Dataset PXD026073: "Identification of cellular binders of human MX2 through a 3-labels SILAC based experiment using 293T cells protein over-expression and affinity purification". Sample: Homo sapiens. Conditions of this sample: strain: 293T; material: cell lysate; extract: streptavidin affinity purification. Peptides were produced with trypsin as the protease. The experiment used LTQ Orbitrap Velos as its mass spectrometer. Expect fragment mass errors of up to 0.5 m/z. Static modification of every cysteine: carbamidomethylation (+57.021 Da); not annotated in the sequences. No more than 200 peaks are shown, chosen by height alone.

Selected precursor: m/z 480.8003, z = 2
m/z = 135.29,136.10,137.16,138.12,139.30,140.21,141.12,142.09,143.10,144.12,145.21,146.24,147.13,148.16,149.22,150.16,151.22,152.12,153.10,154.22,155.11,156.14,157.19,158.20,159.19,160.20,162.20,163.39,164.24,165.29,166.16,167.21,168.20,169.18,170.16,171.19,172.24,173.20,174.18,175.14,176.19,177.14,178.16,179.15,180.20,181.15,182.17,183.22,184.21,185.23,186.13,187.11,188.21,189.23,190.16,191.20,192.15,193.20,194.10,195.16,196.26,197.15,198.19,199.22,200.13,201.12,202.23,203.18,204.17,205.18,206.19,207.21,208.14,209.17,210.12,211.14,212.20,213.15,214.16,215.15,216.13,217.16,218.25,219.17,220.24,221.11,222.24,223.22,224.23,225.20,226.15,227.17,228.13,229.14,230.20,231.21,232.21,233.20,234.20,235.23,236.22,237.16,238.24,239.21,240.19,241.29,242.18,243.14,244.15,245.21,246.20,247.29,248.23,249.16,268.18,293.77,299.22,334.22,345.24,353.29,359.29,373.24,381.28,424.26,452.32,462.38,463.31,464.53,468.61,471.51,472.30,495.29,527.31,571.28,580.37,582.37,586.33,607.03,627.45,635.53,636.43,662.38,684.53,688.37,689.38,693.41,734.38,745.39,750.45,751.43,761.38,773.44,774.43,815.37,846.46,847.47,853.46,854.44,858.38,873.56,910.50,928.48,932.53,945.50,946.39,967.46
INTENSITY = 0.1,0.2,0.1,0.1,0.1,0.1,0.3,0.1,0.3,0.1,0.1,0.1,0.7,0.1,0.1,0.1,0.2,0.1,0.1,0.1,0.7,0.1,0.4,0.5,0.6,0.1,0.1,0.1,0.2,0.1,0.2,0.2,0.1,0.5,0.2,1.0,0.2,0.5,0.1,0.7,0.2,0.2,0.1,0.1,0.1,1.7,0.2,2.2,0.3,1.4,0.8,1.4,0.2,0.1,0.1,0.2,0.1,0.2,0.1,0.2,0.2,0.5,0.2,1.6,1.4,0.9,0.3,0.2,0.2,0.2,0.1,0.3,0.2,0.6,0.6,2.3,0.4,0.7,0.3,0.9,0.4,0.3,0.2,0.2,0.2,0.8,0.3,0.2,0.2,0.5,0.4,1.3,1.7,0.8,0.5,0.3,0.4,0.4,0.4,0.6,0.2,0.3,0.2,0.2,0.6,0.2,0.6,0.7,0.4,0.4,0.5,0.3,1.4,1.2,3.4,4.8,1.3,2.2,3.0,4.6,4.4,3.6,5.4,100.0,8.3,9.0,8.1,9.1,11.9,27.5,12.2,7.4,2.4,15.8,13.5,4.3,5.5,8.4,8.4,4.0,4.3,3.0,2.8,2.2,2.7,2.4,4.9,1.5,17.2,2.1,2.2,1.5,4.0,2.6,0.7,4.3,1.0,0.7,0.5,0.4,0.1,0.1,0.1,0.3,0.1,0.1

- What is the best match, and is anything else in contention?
  LPGLQATVR[Label:13C(6)] 0.99

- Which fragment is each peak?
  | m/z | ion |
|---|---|
| 183.22 | a2 |
| 211.14 | b2 |
| 268.18 | b3 |
| 353.29 | a4 |
| 424.26 | y8²⁺ |
| 452.32 | y4 |
| 580.37 | y5 or b6 |
| 693.41 | y6 |
| 750.45 | y7 |
| 751.43 | y7 13C |
| 847.47 | y8 |

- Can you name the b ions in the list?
  b2 and b3.